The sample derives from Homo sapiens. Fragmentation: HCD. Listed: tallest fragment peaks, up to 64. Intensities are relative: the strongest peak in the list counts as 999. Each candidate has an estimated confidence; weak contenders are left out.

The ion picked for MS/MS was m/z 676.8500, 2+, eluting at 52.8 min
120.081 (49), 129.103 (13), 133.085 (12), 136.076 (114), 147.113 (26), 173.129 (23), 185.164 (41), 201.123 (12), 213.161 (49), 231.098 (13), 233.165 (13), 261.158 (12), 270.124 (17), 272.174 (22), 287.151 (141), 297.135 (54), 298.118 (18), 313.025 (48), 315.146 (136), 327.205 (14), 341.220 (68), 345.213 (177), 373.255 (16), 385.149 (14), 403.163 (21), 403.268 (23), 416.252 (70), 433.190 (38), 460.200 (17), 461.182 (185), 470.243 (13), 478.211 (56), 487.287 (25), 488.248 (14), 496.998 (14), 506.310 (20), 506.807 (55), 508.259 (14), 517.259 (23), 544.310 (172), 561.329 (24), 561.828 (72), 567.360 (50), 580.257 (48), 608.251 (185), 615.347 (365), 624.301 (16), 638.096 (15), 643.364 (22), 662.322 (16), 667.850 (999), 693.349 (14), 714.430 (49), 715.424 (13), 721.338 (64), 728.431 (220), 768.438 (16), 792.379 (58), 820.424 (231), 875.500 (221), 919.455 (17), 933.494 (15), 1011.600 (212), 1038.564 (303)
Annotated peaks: 147.113 = y1, 345.213 = y3, 416.252 = y4, 487.287 = y5, 544.310 = y6, 615.347 = y7, 728.431 = y8, 875.500 = y9, 1038.564 = y10, 315.146 = b2, 478.211 = b3, 129.103 = y1-18, 327.205 = y3-18, 297.135 = b2-18, 298.118 = b2-17, 460.200 = b3-18, 461.182 = b3-17, 608.251 = b4-17, 721.338 = b5-17, 792.379 = b6-17, 919.455 = b8-18, 287.151 = a2, 667.850 = precursor-18^2, 233.165 = internal FI-28, 261.158 = internal FI, 120.081 = immonium F, 136.076 = immonium Y
Call: QWYFIAGAAPTK
ID confidence: fairly high
Elemental formula: C66H93N15O16
Theoretical neutral mass: 1351.6925 Da
Precursor error: -5.2 ppm
Bonds covered: 9 of 11
Neutral mass: 1351.685 Da